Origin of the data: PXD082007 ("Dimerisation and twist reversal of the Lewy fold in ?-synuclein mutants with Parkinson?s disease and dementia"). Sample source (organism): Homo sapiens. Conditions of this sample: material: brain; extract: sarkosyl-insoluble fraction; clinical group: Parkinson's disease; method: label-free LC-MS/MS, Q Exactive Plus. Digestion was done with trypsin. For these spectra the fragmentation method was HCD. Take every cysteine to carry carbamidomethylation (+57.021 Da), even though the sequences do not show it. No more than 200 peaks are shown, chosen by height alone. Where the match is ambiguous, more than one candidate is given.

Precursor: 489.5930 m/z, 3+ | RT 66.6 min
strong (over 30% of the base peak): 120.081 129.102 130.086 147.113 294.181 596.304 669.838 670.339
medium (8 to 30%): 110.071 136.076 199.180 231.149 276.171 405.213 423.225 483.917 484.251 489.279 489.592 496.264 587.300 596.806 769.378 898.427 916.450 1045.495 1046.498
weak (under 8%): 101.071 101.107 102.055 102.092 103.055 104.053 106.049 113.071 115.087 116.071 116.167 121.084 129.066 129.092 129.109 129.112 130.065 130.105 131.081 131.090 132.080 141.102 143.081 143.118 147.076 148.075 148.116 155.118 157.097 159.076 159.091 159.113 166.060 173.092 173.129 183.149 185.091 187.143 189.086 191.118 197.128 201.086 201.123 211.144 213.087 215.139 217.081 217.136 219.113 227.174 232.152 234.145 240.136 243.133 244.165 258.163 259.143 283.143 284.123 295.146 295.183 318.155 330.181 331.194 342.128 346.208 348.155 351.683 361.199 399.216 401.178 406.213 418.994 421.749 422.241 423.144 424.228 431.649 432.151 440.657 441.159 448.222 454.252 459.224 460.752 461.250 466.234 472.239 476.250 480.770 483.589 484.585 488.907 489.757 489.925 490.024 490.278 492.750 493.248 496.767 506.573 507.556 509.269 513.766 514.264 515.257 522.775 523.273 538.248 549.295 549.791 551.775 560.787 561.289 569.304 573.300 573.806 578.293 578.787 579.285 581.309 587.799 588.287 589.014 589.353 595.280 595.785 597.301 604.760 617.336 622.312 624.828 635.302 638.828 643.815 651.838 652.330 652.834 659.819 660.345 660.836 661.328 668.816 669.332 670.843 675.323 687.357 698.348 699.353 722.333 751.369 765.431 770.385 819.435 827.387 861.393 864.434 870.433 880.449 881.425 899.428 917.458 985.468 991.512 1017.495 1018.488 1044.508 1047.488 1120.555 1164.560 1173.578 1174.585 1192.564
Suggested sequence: KFAELRSPN[Deamidated]EFK
Confidence in the match: secure
Mods: deamidation on N9
Formula: C67H103N17O20
Precursor error: +0.4 ppm
Explained intensity: 62%
Measured neutral mass: 1465.757 Da
Ions assigned: 101.107 is a1 | 102.055 is imm E | 120.081 is imm F | 121.084 is imm F M+1 | 129.102 is y1-H2O | 129.112 is imm R | 130.086 is y1-NH3 | 131.090 is y1-NH3 M+1 | 147.113 is y1 | 148.116 is y1 M+1 | 157.097 is int(SP-CO) | 173.092 is int(AE-CO) | 185.091 is int(SP) | 191.118 is int(FA-CO) | 201.086 is int(AE) | 213.087 is int(PN[Deamidated]) | 215.139 is int(EL-CO) | 219.113 is int(FA) | 243.133 is int(EL) | 258.163 is b2-H2O | 259.143 is b2-NH3 | 276.171 is b2 | 294.181 is y2 | 295.183 is y2 M+1 | 318.155 is y5²⁺ | 330.181 is b3-NH3 | 342.128 is int(PN[Deamidated]E) | 348.155 is int(FAE) | 405.213 is y3-H2O | 406.213 is y3-H2O M+1 | 423.225 is y3 | 424.228 is y3 M+1 | 459.224 is b4-NH3 | 476.250 is b4 | 483.589 is prec-H2O³⁺ | 483.917 is prec-NH3³⁺ | 484.251 is prec-NH3³⁺ M+1 | 484.585 is prec-NH3³⁺ M+2 | 489.592 is prec³⁺ | 489.925 is prec³⁺ M+1 | 496.264 is y8²⁺ | 496.767 is y8²⁺ M+1 | 513.766 is b9-H2O²⁺ | 514.264 is b9-NH3²⁺ | 522.775 is b9²⁺ | 523.273 is b9²⁺ M+1 | 538.248 is y4 | 551.775 is y9-H2O²⁺ | 560.787 is y9²⁺ | 561.289 is y9²⁺ M+1 | 578.293 is b10-H2O²⁺ | 578.787 is b10-NH3²⁺ | 579.285 is b10-NH3²⁺ M+1 | 587.300 is b10²⁺ | 587.799 is b10²⁺ M+1 | 596.304 is y10²⁺ | 596.806 is y10²⁺ M+1 | 635.302 is y5 | 651.838 is b11-H2O²⁺ | 652.330 is b11-NH3²⁺ | 652.834 is b11-NH3²⁺ M+1 | 660.836 is b11²⁺ | 661.328 is y11-NH3²⁺ | 669.838 is y11²⁺ | 670.339 is y11²⁺ M+1 | 670.843 is y11²⁺ M+2 | 722.333 is y6 | 861.393 is y7-NH3 | 991.512 is y8 | 1120.555 is y9 | 1173.578 is b10 | 1174.585 is b10 M+1